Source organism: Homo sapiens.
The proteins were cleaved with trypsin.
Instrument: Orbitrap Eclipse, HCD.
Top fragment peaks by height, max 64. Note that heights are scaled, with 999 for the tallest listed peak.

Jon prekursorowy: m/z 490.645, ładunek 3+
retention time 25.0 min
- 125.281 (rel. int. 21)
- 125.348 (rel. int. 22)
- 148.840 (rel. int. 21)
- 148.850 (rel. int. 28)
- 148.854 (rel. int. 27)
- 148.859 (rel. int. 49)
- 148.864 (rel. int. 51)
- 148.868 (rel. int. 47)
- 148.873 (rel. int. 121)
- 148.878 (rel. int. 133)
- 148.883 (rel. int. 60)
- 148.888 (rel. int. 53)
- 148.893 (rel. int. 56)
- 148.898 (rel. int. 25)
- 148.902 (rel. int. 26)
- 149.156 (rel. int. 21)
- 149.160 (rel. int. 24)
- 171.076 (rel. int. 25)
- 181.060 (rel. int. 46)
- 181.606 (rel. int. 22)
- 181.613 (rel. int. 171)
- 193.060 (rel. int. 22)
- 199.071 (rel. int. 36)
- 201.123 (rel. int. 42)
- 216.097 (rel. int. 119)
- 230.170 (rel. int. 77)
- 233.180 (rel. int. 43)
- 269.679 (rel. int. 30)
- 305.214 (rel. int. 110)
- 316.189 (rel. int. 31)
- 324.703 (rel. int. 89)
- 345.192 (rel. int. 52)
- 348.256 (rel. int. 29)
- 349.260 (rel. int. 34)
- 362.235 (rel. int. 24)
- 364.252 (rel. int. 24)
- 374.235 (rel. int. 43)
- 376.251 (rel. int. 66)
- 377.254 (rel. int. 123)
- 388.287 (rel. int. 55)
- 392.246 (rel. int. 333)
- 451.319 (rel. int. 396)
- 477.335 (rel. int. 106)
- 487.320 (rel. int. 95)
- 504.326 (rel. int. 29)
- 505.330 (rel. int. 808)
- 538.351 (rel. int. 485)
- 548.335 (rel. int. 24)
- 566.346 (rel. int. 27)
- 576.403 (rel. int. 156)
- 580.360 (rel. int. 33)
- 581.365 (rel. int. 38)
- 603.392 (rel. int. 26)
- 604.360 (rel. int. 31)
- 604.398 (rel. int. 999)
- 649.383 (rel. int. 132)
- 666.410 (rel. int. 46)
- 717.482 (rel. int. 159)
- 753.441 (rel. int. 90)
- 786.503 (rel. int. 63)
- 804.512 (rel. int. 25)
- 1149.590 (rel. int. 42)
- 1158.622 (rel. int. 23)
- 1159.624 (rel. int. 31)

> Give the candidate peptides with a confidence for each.
(+304.21)-SLVLSQSK(+304.21)
How sure: 99%

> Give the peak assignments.
201.123 -> int LS, 216.097 -> int SQ, 269.679 -> y2++, 305.214 -> whole tag, 324.703 -> y3-H2O++, 364.252 -> a1, 392.246 -> b1, 451.319 -> y1, 477.335 -> a2, 487.320 -> b2-H2O, 505.330 -> b2, 538.351 -> y2, 576.403 -> a3, 604.398 -> b3, 649.383 -> y3-NH3, 666.410 -> y3, 717.482 -> b4, 753.441 -> y4, 786.503 -> b5-H2O, 804.512 -> b5